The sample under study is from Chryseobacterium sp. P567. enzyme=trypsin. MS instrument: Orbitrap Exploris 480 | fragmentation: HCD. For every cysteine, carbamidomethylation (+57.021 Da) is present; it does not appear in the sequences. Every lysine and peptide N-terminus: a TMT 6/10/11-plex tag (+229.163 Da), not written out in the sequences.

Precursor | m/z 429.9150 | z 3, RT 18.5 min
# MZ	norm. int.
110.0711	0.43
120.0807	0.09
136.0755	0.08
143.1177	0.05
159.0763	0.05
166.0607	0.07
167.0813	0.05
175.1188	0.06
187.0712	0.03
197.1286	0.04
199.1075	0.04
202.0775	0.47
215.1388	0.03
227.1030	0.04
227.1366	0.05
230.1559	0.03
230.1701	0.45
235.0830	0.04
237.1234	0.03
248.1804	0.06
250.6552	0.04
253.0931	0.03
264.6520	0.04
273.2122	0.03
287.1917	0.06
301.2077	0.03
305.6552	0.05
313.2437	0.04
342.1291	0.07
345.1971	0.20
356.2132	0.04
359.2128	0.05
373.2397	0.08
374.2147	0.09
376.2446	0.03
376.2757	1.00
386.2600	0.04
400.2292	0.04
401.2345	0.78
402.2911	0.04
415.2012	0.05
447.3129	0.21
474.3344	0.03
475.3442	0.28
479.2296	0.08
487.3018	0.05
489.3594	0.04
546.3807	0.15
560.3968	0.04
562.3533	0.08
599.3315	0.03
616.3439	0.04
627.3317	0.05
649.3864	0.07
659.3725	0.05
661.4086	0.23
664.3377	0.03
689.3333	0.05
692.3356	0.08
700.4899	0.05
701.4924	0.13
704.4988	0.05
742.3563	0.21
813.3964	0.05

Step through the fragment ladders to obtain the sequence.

Precursor (3+) at m/z 429.9150: neutral mass 1286.723 Da.

y ladder from the C-terminus, baseline water + proton = 19.018:
y1 376.2757: +357.2579 = K(+229.16)
y2 475.3442: +99.0685 = V
y3 546.3807: +71.0365 = A
y4 661.4086: +115.0279 = D
Subtract the last y ion from the whole peptide (MH+): 626.32 = a stretch of undetermined residues

b series read N-terminus first; origin at a proton (1.007):
b1 287.1917: +286.1844 = G with the terminal +229.16
b2 401.2345: +114.0428 = N
b4 627.3317: +226.0972 = possibly E + P (order not shown)
b5 742.3563: +115.0246 = D
b6 813.3964: +71.0401 = A
What remains between the final b ion and the whole peptide (MH+, less water)? 456.32 = possibly K(+229.16) + V (order not shown)

Result: GN[gap 226.0972]DAVK, incomplete where a mass is shown.

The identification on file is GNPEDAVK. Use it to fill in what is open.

Gap 226.0972 -> PE (226.095)
The peptide's calculated mass is 1286.724 Da.

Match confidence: 0.99
Peak labels:
internal DA-28: 159.08
internal DA: 187.07
internal PE-28: 199.11
internal PE: 227.10
cleaved tag: 230.17
b1: 287.19
internal PED: 342.13
a2: 373.24
y1: 376.28
b2: 401.23
y2: 475.34
y3: 546.38
a4: 599.33
b4: 627.33
y4: 661.41
b5: 742.36
b6: 813.40